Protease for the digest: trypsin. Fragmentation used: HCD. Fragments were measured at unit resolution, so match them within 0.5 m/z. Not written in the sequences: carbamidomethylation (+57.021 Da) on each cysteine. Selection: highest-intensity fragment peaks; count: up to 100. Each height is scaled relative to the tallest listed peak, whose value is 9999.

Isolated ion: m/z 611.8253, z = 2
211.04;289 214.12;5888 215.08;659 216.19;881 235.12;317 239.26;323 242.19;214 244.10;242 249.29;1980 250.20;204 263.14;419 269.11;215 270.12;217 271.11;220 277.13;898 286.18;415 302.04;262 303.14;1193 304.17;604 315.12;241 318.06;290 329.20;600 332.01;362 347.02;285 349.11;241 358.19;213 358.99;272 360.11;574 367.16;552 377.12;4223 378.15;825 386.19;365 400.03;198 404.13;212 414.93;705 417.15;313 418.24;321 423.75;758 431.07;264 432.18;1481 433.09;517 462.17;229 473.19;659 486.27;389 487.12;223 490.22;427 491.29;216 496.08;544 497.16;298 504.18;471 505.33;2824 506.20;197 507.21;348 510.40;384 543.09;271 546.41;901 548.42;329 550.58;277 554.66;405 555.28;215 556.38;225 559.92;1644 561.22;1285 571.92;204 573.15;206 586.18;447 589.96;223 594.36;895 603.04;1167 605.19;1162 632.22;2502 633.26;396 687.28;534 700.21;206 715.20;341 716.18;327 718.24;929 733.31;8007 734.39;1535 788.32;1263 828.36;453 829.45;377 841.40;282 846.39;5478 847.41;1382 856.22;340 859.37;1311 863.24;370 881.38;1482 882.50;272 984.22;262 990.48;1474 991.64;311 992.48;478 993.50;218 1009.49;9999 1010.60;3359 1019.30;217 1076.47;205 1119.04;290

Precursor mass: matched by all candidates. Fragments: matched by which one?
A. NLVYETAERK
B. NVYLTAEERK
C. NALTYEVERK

The answer is B. Matched b and y ions stand at 7 for A, 15 for B and 5 for C.

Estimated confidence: 0.99
Fragment assignments: 1009.49 y8+, 733.31 y6+, 214.12 b2+, 846.39 y7+, 377.12 b3+, 1010.60 y8+ isotope, 505.33 y8++, 632.22 y5+, 734.39 y6+ isotope, 432.18 y3+, 847.41 y7+ isotope, 561.22 y4+, 303.14 y2+, 603.04 precursor-H2O++, 378.15 b3+ isotope, 473.19 b4-NH3+, 360.11 b3-NH3+, 433.09 y3+ isotope, 992.48 y8-NH3+, 828.36 y7-H2O+, 490.22 b4+, 633.26 y5+ isotope, 349.11 a3+, 462.17 a4+, 993.50 y8-NH3+ isotope, 573.15 b5-H2O+, 1076.47 b9+